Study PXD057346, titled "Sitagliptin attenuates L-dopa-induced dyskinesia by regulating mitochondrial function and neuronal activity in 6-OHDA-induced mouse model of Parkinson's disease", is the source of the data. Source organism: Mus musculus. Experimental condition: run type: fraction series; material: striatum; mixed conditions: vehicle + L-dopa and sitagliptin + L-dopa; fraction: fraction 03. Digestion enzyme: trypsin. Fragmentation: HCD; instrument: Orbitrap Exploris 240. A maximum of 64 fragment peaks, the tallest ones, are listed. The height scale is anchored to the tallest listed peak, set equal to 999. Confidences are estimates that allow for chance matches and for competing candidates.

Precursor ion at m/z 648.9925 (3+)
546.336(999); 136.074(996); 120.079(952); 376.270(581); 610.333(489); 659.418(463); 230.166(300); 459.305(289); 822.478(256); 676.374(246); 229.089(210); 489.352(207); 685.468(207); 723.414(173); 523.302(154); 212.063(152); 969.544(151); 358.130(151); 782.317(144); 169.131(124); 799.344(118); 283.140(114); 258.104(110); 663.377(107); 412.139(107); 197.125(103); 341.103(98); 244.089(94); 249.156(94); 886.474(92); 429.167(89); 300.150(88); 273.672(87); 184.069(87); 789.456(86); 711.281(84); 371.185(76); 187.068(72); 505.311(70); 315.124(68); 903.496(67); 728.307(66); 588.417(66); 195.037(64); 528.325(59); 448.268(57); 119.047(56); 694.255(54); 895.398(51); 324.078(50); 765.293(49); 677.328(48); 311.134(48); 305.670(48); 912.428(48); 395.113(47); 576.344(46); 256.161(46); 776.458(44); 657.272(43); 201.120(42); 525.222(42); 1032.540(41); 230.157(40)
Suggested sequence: NNEALDAALFYLSM(ox)K(tmt) (prob. 0.99)
Precursor error: -15.9 ppm
Explained intensity: 79%
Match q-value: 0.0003
Protein: DmX-like protein 2 (Dmxl2, Q8BPN8)
Species: Mus musculus
Observed mass: 1943.956 Da
Ion assignments: y1 (376.27) | y2 (523.30) | y3 (610.33) | y3++ (305.67) | y4 (723.41) | y5 (886.47) | b2 (229.09) | b3 (358.13) | b4 (429.17) | b6 (657.27) | b7 (728.31) | b8 (799.34) | b9 (912.43) | y2-CH4SO (459.31) | y3-CH4SO (546.34) | y3-CH4SO++ (273.67) | y4-CH4SO (659.42) | y5-CH4SO (822.48) | y6-CH4SO (969.54) | b2-NH3 (212.06) | b3-NH3 (341.10) | b4-NH3 (412.14) | b5-NH3 (525.22) | b7-NH3 (711.28) | b8-NH3 (782.32) | b9-NH3 (895.40) | int. DA (187.07) | int. LS (201.12) | int. NE (244.09) | int. AAL (256.16) | int. DAA (258.10) | int. FY-CO (283.14) | int. ALD (300.15) | int. FY (311.13) | int. NEA (315.12) | int. ALDA (371.19) | immonium F (120.08) | immonium Y (136.07) | intact tag (230.17)